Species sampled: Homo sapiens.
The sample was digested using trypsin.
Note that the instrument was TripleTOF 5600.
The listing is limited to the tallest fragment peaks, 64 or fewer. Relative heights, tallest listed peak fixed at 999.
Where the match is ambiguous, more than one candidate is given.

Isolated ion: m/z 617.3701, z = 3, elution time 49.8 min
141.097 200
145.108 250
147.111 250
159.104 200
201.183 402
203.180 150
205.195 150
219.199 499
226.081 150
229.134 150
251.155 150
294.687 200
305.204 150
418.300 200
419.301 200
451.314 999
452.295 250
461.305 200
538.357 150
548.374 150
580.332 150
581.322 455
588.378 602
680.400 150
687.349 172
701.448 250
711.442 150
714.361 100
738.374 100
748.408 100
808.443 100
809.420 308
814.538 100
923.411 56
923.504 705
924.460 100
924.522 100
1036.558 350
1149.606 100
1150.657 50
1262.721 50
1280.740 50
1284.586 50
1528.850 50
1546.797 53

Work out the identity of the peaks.
  451.314 y1
  588.378 y2
  294.687 y2 2+
  701.448 y3
  814.538 y4
  581.322 b2
  680.400 b3
  809.420 b4
  1036.558 b6
  1262.721 b8

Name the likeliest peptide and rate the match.
(itraq8)-FEVENLILHK(itraq8)
Est. probability: 99%